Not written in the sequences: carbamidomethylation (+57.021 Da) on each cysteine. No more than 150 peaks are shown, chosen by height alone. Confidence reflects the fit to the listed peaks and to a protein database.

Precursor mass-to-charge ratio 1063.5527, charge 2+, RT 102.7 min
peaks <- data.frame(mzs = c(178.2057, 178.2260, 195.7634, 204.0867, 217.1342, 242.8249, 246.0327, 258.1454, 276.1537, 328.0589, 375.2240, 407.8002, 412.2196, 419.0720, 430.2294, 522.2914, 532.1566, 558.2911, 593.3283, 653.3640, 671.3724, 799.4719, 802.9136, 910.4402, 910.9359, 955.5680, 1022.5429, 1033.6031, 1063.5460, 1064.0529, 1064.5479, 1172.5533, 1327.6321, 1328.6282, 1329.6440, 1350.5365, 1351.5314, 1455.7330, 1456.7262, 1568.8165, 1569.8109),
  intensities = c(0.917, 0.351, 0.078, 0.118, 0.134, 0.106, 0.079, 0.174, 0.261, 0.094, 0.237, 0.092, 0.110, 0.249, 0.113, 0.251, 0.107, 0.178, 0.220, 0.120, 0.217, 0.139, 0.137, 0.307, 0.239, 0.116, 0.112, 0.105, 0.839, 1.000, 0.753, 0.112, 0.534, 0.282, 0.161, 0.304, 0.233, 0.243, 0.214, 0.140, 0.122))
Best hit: ATKEQLKGVMDNFAAFVEK, confident
Elemental formula: C95H152N24O29S; Intensity explained: 62%; Order not fixed by the main ion series: A1-E4, G8-V9, M10-A14, E18-K19
What each peak is: 258.1454: y2-H2O, 276.1537: y2, 375.2240: y3, 412.2196: b4-H2O, 430.2294: b4, 522.2914: y4, 558.2911: b5, 593.3283: y5, 653.3640: b6-H2O, 671.3724: b6, 799.4719: b7, 802.9136: b15 2+, 955.5680: b9, 1063.5460: precursor 2+, 1064.0529: precursor 2+ M+1, 1064.5479: precursor 2+ M+2, 1327.6321: y12, 1328.6282: y12 M+1, 1455.7330: y13, 1456.7262: y13 M+1, 1568.8165: y14, 1569.8109: y14 M+1

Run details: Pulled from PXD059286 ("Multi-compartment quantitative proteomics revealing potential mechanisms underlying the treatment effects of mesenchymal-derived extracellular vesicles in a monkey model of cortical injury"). Material from Macaca mulatta was analysed. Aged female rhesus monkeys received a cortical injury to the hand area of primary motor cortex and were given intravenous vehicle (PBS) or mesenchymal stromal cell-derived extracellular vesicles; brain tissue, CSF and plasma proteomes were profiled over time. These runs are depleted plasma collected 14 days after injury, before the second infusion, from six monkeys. The sample: material: depleted plasma; health: cortical injury of primary motor cortex; time: 14 days after injury (before second infusion). Peptides were produced with trypsin as the protease. MS2 spectra: HCD, acquired on Orbitrap Fusion Lumos.